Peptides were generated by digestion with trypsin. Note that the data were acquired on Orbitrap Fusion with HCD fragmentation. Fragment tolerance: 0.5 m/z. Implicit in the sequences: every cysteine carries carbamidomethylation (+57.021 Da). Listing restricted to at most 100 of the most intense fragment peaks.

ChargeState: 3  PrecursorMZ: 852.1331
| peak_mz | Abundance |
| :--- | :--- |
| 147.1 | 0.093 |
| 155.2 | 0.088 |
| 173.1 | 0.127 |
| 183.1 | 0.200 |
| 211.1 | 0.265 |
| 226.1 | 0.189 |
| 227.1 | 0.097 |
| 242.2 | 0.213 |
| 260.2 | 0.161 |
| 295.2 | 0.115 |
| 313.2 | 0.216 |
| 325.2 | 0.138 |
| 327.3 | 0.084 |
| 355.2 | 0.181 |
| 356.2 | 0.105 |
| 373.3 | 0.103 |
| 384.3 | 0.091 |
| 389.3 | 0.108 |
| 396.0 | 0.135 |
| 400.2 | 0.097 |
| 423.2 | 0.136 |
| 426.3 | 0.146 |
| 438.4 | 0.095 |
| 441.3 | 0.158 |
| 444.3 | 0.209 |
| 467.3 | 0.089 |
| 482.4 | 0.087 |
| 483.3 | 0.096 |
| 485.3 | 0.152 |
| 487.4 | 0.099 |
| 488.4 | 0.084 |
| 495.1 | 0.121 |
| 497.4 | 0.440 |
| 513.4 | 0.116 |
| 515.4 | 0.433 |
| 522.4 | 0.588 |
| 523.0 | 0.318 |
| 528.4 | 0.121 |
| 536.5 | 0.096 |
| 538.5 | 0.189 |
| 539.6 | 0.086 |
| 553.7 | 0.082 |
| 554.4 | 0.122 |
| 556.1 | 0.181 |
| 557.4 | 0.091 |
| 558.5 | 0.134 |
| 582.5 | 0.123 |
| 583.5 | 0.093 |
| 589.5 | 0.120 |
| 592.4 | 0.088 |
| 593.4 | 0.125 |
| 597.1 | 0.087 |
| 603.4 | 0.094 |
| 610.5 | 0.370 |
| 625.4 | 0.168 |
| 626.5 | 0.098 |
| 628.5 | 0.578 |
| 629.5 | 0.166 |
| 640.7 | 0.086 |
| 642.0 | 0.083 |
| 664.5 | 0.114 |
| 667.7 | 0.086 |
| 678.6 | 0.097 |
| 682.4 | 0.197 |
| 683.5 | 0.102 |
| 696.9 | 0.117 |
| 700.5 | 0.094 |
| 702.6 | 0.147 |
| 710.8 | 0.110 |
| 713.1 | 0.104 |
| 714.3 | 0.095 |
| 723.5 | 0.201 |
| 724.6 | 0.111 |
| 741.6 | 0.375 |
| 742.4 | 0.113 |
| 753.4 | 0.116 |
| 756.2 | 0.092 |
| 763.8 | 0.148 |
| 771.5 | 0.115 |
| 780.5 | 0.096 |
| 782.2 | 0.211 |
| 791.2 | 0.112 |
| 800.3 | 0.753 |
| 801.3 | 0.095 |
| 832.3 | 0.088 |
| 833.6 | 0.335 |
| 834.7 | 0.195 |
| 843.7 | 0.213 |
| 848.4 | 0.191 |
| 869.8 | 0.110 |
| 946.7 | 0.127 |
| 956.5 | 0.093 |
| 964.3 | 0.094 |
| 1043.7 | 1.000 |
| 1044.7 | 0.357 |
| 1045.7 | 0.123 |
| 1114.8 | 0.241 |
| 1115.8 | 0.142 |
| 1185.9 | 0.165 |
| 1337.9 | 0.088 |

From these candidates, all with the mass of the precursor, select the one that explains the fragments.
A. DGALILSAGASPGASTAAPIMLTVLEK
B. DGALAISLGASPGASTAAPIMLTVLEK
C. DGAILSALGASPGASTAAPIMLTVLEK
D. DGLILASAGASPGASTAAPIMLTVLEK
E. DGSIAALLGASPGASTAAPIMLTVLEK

The answer is DGSIAALLGASPGASTAAPIMLTVLEK, option E. A count of matched b and y ions gives 21 for A, 22 for B, 22 for C, 21 for D and 26 for E.

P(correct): 99%
Assignments:
147.1 → y1
155.2 → b2-H2O
173.1 → b2
242.2 → b3-H2O
260.2 → b3
373.3 → b4
389.3 → y3
426.3 → b5-H2O
444.3 → b5
487.4 → a6
488.4 → y4
497.4 → b6-H2O
515.4 → b6
522.4 → y9^2
556.1 → b13^2
589.5 → y5
610.5 → b7-H2O
628.5 → b7
629.5 → b7+i
702.6 → y6
741.6 → b8
780.5 → b9-H2O
800.3 → y16^2
833.6 → y7
834.7 → y7+i
843.7 → y17^2
946.7 → y8
956.5 → b11
964.3 → y20^2
1043.7 → y9
1044.7 → y9+i
1114.8 → y10
1115.8 → y10+i
1185.9 → y11